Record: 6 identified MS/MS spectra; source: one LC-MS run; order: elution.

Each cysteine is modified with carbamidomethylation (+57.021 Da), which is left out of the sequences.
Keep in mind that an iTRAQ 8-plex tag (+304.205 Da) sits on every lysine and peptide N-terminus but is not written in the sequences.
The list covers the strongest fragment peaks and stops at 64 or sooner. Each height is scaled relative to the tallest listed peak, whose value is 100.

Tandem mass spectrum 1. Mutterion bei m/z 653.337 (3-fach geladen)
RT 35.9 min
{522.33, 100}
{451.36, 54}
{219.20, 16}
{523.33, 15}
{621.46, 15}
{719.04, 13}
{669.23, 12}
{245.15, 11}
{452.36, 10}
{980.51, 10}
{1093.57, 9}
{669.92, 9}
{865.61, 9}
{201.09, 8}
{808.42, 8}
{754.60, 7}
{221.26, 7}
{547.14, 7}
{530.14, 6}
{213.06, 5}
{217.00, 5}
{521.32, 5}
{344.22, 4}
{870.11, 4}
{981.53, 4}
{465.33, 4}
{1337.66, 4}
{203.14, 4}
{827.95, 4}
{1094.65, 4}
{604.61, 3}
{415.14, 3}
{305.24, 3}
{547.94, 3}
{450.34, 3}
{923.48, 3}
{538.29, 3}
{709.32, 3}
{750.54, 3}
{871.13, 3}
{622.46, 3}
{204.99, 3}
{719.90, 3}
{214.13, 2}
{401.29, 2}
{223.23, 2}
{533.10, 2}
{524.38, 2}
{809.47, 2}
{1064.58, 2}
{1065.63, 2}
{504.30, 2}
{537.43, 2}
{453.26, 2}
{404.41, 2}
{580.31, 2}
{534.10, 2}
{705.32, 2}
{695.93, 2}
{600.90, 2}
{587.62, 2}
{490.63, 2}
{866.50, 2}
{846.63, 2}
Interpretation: CDEVDGIDEVAK (prob. 0.99)
Mods: only the fixed ones
Intensity explained: 66%
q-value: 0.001
Protein match: Poly [ADP-ribose] polymerase 1 (Parp1, P27008)
Order taken from the database: none
Explained peaks:
451.36  y1
452.36  y1 13C
465.33  b1
522.33  y2
523.33  y2 13C
538.29  b7-H2O 2+
580.31  b2
621.46  y3
622.46  y3 13C
669.23  b9 2+
709.32  b3
719.04  b10 2+
750.54  y4
754.60  b11 2+
808.42  b4
809.47  b4 13C
865.61  y5
866.50  y5 13C
923.48  b5
980.51  b6
981.53  b6 13C
1093.57  b7
1094.65  b7 13C
1337.66  b9

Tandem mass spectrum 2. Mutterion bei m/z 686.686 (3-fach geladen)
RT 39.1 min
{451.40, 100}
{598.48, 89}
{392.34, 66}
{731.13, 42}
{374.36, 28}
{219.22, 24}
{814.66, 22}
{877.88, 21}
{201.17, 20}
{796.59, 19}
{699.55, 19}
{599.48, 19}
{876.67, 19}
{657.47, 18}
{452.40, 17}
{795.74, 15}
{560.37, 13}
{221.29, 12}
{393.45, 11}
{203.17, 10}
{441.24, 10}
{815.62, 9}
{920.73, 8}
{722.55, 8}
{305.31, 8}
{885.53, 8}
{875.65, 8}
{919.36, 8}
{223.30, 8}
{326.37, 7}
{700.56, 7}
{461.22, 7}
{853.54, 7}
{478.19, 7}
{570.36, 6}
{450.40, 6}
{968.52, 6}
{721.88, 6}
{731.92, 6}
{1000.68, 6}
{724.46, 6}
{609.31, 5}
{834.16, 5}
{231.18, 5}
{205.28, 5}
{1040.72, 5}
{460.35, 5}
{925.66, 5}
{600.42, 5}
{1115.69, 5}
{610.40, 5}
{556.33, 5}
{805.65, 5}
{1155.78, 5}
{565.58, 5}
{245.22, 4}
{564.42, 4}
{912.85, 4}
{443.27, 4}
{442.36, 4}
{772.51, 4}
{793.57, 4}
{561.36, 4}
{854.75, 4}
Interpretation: SPADPLDDEDTFK (prob. 0.99)
Mods: only the fixed ones
Intensity explained: 60%
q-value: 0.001
Protein match: Double-strand break repair protein (Mre11, A0ABK0LXP3)
Order taken from the database: P2-A3, D4-P5
Explained peaks:
392.34  b1
393.45  b1 13C
451.40  y1
452.40  y1 13C
560.37  b3
561.36  b3 13C
598.48  y2
599.48  y2 13C
657.47  b4-H2O
699.55  y3
700.56  y3 13C
721.88  b11-H2O 2+
731.13  b11 2+
772.51  b5
795.74  b12-H2O 2+
796.59  y4-H2O
814.66  y4
815.62  y4 13C
834.16  y12 2+
885.53  b6
925.66  y5-H2O
1000.68  b7
1115.69  b8

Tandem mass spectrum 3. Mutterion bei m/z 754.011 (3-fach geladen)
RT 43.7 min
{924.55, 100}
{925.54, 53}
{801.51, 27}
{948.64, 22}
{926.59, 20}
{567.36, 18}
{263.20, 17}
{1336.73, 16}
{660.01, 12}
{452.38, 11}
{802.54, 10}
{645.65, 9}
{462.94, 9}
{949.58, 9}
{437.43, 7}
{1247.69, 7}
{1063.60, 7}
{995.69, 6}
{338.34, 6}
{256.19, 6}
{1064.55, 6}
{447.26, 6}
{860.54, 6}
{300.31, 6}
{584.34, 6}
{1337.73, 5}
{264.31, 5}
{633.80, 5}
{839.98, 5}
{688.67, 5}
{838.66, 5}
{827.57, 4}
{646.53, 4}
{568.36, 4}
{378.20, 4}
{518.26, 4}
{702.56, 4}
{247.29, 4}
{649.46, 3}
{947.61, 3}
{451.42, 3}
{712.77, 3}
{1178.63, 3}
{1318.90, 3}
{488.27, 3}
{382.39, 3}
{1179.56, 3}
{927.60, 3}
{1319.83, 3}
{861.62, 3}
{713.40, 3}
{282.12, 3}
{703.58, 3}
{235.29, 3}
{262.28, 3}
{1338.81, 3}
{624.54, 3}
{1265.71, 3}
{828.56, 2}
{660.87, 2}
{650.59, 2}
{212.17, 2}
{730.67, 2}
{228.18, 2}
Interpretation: FDYAFDDSAPNEM[Oxidation]VYR (prob. 0.99)
Mods: oxidation on M13
Intensity explained: 66%
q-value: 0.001
Order taken from the database: D2-A4, Y15-R16
Explained peaks:
338.34  y2
437.43  y3
452.38  b1
462.94  y7 2+
567.36  b2 or y4-NH3
584.34  y4
660.01  b9-H2O 2+
702.56  a3
713.40  y5
801.51  b4
802.54  b4 13C
827.57  y6
828.56  y6 13C
924.55  y7
925.54  y7 13C
948.64  b5
949.58  b5 13C
995.69  y8
1063.60  b6
1178.63  b7
1179.56  b7 13C
1247.69  b8-H2O
1265.71  b8
1336.73  b9
1337.73  b9 13C

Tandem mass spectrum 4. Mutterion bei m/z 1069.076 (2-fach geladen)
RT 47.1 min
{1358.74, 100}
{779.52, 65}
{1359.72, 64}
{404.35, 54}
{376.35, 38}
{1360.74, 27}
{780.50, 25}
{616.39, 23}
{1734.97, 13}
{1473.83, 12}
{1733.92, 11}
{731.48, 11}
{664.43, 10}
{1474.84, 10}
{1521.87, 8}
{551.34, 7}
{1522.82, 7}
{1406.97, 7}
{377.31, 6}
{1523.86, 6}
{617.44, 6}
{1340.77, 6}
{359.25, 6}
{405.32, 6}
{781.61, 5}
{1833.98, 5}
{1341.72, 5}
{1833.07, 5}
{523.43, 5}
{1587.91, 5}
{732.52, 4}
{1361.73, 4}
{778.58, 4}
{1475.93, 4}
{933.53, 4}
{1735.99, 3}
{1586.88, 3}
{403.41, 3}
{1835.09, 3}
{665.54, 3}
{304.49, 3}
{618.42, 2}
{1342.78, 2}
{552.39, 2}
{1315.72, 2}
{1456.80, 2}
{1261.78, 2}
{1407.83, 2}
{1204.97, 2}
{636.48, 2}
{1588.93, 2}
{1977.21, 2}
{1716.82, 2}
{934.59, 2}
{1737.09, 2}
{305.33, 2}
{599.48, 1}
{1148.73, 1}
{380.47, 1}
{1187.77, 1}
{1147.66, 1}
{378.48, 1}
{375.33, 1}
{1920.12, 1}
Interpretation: VFLDPNTLSDDGTVALR (prob. 0.99)
Mods: only the fixed ones
Intensity explained: 82%
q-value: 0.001
Protein match: Prolyl endopeptidase (Prep, O70196)
Order taken from the database: P5-L8, S9-D10, G12-V14, A15-R17
Explained peaks:
359.25  y3
376.35  a1
404.35  b1
405.32  b1 13C
523.43  a2
551.34  b2
552.39  b2 13C
616.39  y6
617.44  y6 13C
636.48  a3
664.43  b3
665.54  b3 13C
731.48  y7
732.52  y7 13C
779.52  b4
780.50  b4 13C
933.53  y9
934.59  y9 13C
1340.77  y13-H2O
1358.74  y13
1359.72  y13 13C
1406.97  b10
1407.83  b10 13C
1473.83  y14
1474.84  y14 13C
1521.87  b11
1522.82  b11 13C
1586.88  y15
1733.92  y16
1734.97  y16 13C
1833.07  b15-NH3
1833.98  b15-NH3 13C

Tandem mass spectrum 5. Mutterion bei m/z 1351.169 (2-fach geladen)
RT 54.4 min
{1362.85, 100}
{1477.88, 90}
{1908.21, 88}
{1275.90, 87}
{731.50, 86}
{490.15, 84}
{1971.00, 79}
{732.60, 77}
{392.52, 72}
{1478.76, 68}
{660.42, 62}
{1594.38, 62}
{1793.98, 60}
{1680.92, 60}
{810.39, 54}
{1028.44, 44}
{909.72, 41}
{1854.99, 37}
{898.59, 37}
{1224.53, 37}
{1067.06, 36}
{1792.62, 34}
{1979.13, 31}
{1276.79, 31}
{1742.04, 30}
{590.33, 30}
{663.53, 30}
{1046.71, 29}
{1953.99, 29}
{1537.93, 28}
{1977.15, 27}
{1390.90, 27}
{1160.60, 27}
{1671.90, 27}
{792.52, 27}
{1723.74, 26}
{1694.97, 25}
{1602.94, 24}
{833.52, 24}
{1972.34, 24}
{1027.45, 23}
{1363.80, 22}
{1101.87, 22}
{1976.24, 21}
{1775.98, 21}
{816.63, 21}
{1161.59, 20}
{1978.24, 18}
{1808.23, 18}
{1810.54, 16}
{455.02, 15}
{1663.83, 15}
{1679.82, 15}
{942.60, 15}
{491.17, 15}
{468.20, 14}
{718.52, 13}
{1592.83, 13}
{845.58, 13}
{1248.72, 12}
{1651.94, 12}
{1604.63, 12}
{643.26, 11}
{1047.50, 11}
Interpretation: SAAEM[Oxidation]VLSDDNFASIVAAVEEGR (prob. 0.99)
Mods: oxidation on M5
Intensity explained: 48%
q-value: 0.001
Protein match: Sarcoplasmic/endoplasmic reticulum calcium ATPase 3 (Atp2a3, P18596)
Order taken from the database: A2-E4, S14-V16, A18-V19, E20-R23
Explained peaks:
392.52  b1
490.15  y4
491.17  y4 13C
643.26  y6-NH3
660.42  y6
663.53  b4
731.50  y7
792.52  b5-H2O
810.39  b5
909.72  b6
1101.87  y11
1224.53  b9
1248.72  y12
1362.85  y13
1363.80  y13 13C
1477.88  y14
1478.76  y14 13C
1592.83  y15
1671.90  b13
1679.82  y16
1775.98  y17-NH3
1792.62  y17
1854.99  b15-NH3
1953.99  b16-NH3
1971.00  b16

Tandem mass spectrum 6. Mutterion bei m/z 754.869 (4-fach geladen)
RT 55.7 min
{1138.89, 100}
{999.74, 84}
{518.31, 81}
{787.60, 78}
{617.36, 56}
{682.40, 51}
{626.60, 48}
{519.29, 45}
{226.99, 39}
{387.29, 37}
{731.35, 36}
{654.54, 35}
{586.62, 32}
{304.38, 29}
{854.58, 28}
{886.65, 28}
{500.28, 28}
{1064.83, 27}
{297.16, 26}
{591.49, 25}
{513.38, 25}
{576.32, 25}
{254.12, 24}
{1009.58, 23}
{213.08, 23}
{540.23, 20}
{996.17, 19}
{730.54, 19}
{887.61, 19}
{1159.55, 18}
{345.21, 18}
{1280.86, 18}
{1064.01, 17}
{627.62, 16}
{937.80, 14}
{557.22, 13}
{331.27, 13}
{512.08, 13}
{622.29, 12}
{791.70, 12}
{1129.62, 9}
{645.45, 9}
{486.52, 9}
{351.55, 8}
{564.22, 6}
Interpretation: GDFYVIEYAACDATYNEIVTLER (prob. 0.90)
Mods: only the fixed ones
Intensity explained: 32%
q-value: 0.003
Order taken from the database: G1-Y4, E7-E17, T20-L21, E22-R23
Explained peaks:
304.38  y2
518.31  y4
617.36  y5
730.54  y6
787.60  b4
886.65  b5
887.61  b5 13C
999.74  b6
1009.58  y17 2+

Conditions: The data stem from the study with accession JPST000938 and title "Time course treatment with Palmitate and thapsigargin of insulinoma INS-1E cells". Organism(s): Rattus rattus. Sample conditions: material: INS-1E insulinoma cells; strain: INS-1E. The digest was prepared with trypsin. Mass spectrometer: LTQ Orbitrap Velos. Fragmentation method: CID. MS2 resolution: low (0.5 m/z tolerance).